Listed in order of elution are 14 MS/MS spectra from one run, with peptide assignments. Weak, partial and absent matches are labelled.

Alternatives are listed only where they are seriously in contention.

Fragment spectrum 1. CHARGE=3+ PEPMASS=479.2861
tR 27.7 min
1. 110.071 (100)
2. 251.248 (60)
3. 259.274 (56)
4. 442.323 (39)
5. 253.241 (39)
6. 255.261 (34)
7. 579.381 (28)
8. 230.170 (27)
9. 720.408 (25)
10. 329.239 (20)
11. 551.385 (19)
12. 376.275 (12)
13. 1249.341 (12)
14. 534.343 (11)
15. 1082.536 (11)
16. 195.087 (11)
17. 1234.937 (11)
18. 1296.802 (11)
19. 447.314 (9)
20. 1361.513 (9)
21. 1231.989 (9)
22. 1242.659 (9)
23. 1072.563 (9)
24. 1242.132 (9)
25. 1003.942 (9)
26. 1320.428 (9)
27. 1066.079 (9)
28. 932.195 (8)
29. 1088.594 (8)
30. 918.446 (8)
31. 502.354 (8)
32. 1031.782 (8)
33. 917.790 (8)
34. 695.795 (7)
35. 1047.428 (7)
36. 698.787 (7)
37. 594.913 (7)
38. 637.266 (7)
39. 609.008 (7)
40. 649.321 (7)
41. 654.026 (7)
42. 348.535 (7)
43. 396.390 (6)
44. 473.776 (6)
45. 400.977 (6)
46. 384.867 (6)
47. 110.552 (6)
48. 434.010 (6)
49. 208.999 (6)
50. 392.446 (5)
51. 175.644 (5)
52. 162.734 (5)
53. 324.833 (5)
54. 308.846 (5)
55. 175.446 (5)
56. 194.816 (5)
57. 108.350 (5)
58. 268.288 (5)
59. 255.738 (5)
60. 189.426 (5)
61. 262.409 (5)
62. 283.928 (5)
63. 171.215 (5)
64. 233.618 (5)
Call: (tmt)-VLHHGESAK(tmt) (0.95)
Elemental formula: C58[13C]8H108N16[15N]2O17
Annotated peaks: 110.071 H immonium | 230.170 intact tag | 329.239 b1 | 376.275 y1 | 442.323 b2 | 447.314 y2 | 534.343 y3 | 551.385 a3 | 579.381 b3 | 720.408 y5

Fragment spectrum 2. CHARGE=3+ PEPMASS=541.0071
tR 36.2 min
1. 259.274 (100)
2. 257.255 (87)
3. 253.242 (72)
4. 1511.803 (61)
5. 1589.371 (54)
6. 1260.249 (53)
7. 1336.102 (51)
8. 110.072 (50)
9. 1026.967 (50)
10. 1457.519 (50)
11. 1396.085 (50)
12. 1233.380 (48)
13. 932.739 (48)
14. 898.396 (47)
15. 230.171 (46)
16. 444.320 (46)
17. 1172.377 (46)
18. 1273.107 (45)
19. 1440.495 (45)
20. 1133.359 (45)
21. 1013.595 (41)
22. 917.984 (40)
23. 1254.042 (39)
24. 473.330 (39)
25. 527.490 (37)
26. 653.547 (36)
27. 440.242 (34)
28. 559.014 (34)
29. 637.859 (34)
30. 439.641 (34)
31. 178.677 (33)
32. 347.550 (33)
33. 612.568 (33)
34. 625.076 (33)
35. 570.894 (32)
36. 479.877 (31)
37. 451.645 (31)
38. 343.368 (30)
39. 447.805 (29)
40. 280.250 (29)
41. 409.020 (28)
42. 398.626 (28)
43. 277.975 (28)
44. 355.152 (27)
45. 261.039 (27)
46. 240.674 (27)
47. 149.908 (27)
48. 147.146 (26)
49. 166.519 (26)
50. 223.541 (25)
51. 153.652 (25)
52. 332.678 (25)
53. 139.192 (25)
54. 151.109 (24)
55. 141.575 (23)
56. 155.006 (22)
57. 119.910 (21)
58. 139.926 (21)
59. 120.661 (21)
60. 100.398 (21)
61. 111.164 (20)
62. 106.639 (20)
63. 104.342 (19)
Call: not identified

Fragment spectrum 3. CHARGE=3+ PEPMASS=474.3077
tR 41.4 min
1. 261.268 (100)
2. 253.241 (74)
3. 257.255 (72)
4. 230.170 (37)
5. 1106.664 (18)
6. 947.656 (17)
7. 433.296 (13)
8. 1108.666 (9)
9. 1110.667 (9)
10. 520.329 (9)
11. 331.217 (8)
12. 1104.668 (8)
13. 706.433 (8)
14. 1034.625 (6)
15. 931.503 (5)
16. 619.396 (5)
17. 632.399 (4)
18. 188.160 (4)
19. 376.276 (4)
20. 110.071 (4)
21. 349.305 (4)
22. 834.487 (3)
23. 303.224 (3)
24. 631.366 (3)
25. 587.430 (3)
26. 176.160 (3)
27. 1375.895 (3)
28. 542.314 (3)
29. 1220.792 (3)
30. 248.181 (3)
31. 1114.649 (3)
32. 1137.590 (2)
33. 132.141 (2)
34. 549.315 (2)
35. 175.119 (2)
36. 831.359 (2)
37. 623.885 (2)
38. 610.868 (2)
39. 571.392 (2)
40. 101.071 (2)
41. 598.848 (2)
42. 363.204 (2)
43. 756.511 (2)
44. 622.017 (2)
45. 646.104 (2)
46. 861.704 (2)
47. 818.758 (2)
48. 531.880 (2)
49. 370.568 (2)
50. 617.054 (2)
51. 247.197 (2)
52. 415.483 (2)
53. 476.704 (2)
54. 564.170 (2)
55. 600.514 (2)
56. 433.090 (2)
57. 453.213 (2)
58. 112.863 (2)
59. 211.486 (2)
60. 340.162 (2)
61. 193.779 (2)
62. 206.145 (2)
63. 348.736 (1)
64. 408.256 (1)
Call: (tmt)-K(tmt)QSVSGK(tmt) (0.85)
Elemental formula: C54[13C]12H116N13[15N]3O17
Annotated peaks: 101.071 Q immonium | 230.170 intact tag | 376.276 y1 | 433.296 y2 | 520.329 y3 | 587.430 b1 | 619.396 y4 | 706.433 y5 | 834.487 y6

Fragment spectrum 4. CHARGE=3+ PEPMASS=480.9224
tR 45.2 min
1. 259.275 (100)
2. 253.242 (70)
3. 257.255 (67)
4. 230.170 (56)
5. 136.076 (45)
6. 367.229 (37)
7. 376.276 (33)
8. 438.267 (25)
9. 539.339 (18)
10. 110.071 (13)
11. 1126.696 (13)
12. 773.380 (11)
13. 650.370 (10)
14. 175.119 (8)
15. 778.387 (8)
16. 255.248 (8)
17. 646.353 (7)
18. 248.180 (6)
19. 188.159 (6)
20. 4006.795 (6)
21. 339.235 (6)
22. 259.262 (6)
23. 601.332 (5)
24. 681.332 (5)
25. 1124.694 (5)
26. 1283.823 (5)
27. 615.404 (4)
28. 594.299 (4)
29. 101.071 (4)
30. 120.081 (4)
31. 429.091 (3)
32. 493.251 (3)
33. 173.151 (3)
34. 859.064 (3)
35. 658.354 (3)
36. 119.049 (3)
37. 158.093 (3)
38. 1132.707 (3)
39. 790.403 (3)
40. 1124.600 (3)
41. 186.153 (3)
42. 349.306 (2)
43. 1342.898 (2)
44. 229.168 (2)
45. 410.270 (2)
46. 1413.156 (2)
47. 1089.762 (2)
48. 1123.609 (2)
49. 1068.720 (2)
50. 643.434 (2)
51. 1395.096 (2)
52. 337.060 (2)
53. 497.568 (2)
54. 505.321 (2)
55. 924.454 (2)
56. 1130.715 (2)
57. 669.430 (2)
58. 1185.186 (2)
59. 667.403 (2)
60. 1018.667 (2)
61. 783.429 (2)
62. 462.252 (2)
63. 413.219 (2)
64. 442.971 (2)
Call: no reliable match

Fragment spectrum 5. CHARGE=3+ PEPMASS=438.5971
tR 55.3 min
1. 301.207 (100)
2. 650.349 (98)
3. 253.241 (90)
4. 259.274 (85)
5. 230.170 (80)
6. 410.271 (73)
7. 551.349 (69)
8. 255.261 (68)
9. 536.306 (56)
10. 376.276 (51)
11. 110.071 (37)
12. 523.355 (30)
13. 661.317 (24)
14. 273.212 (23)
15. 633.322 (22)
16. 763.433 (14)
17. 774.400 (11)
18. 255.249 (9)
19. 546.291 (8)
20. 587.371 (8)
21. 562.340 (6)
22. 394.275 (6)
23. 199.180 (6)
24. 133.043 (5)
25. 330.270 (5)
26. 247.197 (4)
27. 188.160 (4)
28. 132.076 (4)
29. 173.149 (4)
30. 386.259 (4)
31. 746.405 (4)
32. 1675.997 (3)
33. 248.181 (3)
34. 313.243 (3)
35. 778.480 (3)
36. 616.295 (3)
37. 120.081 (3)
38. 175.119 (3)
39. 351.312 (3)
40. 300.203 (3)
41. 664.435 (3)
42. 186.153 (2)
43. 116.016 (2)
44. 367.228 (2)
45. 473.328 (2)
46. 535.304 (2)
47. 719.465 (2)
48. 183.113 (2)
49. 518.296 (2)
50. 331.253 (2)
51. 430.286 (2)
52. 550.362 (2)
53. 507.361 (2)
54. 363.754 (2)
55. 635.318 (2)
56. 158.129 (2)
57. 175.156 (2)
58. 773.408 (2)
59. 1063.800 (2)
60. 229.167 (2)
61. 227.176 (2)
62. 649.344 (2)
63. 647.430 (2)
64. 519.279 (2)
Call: (tmt)-AHLINC(cam)K(tmt) (0.85)
Elemental formula: C52[13C]8H102N14[15N]2O14S
Annotated peaks: 110.071 H immonium | 133.043 C(cam) immonium | 199.180 int(LI-28) | 227.176 int(LI) | 230.170 intact tag | 273.212 a1 | 301.207 b1 | 376.276 y1 | 410.271 a2 | 518.296 y2-18 | 519.279 y2-17 | 523.355 a3 | 536.306 y2 | 551.349 b3 | 633.322 y3-17 | 650.349 y3 | 664.435 b4 | 746.405 y4-17 | 763.433 y4 | 778.480 b5

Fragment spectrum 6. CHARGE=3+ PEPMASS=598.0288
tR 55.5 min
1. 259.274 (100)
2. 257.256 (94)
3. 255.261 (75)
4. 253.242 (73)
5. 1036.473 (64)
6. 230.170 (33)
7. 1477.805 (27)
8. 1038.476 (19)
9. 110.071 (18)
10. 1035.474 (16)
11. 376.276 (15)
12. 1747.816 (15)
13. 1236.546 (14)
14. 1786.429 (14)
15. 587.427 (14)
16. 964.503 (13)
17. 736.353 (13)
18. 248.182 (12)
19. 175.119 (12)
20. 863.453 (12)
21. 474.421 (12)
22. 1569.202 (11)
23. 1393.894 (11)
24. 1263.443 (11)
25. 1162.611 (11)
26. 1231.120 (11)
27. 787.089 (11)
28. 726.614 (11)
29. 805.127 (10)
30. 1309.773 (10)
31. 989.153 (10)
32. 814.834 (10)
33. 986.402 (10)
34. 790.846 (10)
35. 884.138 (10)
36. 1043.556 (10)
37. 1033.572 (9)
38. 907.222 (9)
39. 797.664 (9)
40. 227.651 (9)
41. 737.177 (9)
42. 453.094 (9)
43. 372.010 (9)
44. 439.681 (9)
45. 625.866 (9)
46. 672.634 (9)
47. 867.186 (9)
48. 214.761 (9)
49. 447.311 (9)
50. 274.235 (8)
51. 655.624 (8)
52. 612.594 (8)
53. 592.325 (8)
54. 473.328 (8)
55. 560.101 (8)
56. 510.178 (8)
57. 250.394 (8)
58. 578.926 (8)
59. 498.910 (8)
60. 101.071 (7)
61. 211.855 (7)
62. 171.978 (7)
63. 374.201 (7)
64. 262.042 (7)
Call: (tmt)-K(tmt)QLTQC(cam)QAK(tmt) (0.75)
Annotated peaks: 101.071 Q immonium | 230.170 intact tag | 376.276 y1 | 447.311 y2 | 587.427 b1 | 863.453 y5 | 964.503 y6

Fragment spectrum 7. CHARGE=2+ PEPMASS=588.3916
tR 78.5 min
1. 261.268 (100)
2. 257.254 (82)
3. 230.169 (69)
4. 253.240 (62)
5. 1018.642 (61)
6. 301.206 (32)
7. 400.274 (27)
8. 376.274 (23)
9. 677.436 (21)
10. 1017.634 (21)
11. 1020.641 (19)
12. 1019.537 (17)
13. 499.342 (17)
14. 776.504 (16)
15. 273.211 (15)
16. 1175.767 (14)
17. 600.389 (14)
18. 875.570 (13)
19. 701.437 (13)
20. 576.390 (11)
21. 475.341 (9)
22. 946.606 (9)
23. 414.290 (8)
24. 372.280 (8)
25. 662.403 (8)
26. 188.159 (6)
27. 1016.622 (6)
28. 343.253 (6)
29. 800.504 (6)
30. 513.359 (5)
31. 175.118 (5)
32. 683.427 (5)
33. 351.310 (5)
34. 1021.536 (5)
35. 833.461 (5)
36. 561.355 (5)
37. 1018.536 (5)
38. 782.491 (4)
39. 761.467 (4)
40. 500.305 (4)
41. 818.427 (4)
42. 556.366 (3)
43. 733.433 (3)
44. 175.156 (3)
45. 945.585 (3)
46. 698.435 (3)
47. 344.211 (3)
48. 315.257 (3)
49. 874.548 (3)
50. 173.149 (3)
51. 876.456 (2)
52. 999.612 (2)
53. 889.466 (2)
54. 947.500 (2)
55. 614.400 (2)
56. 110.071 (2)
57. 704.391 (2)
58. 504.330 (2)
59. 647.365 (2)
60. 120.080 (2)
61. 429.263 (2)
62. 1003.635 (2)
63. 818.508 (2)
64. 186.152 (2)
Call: (tmt)-AVVTTVK(tmt) (0.95)
Elemental formula: C48[13C]8H100N10[15N]2O14
Annotated peaks: 230.169 intact tag | 273.211 a1 | 301.206 b1 | 372.280 a2 | 376.274 y1 | 400.274 b2 | 475.341 y2 | 499.342 b3 | 576.390 y3 | 600.389 b4 | 677.436 y4 | 683.427 b5-18 | 701.437 b5 | 776.504 y5 | 782.491 b6-18 | 800.504 b6 | 875.570 y6 | 1175.767 parent
Probably mixed in: (tmt)-ALVTGAGK(tmt), 2+, precursor 587.88. Ions: 414.290 b2 | 504.330 y3 | 513.359 b3 | 561.355 y4 | 662.403 y5 | 761.467 y6 | 874.548 y7

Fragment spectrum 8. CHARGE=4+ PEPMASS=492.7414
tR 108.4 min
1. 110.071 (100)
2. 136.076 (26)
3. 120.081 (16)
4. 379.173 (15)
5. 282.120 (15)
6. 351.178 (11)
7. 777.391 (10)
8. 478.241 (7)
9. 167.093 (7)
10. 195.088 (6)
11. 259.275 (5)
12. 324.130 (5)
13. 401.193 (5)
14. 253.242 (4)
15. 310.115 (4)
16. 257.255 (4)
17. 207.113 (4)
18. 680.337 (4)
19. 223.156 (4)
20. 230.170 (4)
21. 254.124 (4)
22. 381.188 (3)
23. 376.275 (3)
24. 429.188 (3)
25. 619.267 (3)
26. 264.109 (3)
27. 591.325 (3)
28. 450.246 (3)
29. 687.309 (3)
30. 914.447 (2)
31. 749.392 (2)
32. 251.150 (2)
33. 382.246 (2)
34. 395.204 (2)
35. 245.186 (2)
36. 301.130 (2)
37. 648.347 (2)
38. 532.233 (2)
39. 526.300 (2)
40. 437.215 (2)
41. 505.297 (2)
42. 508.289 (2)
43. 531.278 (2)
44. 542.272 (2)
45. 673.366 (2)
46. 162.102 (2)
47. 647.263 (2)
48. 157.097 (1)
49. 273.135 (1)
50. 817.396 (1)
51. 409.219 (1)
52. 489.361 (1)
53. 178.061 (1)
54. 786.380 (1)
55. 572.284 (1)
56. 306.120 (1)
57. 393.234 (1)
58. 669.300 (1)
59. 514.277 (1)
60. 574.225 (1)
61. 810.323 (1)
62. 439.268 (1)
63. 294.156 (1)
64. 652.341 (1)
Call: not identified

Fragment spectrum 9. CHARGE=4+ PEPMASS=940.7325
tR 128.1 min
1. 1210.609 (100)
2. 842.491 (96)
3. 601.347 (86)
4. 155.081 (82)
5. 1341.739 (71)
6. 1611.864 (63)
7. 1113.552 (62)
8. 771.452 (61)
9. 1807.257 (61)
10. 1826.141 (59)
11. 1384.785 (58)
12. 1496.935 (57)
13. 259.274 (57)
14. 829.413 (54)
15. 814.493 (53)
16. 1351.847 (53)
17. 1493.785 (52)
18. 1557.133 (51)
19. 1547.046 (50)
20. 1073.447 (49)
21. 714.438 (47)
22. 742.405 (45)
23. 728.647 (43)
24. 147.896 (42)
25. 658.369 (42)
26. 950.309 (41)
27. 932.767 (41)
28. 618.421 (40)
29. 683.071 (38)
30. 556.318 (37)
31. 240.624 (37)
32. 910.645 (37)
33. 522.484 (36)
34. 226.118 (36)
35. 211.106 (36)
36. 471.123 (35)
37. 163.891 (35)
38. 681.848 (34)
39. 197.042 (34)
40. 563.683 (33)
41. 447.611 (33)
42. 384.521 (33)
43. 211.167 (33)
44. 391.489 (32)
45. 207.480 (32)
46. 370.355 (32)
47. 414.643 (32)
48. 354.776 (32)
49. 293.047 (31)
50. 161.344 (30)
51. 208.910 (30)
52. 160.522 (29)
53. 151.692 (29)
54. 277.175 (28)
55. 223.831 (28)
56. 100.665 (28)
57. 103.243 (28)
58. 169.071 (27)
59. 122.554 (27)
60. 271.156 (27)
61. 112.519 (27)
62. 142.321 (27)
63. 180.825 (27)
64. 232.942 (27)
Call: (tmt)-GAVGSIGAPGAPGPQGPIGHTGYTGYPGVQGDTGAPGVR (0.60)
Annotated peaks: 556.318 y6 | 601.347 b5 | 714.438 b6 | 771.452 b7 | 814.493 a8 | 829.413 y9 | 842.491 b8 | 1113.552 y12 | 1210.609 y13

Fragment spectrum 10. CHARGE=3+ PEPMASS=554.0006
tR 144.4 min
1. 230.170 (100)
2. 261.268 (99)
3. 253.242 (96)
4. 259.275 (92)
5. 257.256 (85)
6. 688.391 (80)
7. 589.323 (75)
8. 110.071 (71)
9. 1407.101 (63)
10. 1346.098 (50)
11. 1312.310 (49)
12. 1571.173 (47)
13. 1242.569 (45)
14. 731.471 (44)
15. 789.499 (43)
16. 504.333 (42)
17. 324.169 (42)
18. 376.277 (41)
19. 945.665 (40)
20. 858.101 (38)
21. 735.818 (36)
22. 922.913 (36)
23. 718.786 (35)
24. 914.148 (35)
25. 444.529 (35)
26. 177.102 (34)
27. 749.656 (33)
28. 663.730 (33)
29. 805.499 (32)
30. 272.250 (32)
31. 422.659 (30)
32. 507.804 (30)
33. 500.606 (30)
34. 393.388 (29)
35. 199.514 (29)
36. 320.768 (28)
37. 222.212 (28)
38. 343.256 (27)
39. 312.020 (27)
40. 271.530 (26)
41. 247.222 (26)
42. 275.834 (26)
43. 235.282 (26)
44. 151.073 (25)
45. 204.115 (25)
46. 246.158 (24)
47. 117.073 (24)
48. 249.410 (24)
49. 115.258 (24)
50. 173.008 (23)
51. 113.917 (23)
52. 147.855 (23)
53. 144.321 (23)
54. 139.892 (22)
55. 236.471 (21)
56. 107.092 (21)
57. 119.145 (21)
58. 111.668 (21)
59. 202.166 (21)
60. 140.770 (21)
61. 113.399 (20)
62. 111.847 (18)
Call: (tmt)-DMIVVAANLQK(tmt) (0.70)
Annotated peaks: 230.170 intact tag | 376.277 y1 | 504.333 y2 | 589.323 b3 | 688.391 b4 | 731.471 y4

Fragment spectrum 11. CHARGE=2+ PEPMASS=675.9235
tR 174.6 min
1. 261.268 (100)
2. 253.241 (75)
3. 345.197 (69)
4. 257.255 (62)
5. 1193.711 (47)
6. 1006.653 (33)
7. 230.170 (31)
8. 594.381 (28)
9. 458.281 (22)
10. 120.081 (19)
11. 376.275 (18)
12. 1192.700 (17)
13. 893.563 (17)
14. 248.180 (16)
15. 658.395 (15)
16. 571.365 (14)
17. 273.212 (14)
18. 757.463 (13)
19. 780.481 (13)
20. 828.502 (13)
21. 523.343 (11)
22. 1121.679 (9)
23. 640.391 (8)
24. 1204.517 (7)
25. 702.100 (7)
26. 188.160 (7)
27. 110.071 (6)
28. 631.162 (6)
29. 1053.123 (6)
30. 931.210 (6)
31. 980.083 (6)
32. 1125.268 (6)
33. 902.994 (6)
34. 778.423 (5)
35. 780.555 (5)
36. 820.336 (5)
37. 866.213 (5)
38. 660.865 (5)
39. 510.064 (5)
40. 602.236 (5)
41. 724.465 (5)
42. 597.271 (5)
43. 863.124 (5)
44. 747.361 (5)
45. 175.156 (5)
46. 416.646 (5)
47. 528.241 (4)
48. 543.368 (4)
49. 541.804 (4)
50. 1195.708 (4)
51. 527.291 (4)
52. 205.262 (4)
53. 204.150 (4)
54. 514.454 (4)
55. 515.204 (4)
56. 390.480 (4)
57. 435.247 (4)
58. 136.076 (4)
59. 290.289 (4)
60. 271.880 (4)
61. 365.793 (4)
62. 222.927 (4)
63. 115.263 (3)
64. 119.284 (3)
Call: unidentified

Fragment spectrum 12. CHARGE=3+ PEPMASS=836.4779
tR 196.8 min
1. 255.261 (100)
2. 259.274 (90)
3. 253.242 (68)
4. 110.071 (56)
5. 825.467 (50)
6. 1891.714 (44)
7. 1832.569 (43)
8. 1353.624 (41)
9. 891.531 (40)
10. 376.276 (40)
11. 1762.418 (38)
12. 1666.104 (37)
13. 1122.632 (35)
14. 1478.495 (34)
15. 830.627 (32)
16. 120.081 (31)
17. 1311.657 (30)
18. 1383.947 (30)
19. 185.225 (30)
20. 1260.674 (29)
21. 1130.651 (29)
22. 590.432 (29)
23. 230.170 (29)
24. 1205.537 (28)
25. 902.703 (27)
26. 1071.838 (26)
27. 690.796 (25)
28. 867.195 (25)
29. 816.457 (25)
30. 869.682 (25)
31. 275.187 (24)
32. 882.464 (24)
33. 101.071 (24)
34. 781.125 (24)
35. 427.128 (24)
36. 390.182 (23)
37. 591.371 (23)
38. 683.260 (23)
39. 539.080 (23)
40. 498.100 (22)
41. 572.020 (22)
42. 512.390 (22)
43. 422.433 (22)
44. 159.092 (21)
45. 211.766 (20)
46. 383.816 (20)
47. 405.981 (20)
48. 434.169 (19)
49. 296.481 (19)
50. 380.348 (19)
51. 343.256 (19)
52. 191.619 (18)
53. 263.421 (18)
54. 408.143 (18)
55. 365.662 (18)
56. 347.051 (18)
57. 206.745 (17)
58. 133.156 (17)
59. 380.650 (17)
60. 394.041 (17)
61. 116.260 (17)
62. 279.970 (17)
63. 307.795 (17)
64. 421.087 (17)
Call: no reliable match

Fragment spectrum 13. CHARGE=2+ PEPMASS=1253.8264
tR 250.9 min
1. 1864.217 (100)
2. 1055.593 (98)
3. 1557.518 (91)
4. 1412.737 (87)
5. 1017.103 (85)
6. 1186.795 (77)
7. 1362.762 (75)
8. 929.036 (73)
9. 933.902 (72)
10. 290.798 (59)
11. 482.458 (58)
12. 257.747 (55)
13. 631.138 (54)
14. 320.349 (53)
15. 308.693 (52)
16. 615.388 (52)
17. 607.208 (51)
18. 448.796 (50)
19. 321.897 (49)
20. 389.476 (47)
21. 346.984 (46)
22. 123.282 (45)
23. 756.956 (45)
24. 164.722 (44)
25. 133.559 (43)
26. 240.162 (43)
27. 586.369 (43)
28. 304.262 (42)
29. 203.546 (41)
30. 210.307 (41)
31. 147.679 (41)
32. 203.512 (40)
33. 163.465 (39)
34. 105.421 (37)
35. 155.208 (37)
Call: unknown

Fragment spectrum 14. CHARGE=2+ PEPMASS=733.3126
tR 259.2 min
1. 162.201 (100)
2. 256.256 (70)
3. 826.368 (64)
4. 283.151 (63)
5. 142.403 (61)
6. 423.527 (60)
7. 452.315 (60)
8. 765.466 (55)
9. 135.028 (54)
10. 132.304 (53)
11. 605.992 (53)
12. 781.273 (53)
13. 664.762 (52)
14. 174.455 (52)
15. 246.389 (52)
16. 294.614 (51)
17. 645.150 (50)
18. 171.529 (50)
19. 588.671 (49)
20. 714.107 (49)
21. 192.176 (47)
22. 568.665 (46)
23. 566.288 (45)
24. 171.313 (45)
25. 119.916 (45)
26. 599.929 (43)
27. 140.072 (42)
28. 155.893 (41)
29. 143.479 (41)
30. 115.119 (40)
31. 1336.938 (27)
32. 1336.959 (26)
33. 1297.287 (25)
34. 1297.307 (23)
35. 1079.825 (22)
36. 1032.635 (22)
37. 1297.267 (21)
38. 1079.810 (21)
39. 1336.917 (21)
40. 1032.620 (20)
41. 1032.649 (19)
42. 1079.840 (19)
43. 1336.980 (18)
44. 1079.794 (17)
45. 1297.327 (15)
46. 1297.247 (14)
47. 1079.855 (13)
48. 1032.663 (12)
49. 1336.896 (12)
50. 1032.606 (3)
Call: unknown

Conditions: The sample derives from Mytilus galloprovincialis. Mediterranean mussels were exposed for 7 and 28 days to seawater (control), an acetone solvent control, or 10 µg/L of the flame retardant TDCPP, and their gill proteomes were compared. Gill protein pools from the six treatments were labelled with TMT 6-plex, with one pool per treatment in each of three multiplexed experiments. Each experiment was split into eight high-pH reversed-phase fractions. The sample: run type: fraction series; material: gills; mixed conditions: control, solvent control (acetone) and TDCPP 10 µg/L at 7 and 28 days; extract: high pH reversed-phase peptide fraction; fraction: fraction 7. Peptides were produced with trypsin as the protease. Measured on LTQ Orbitrap Elite.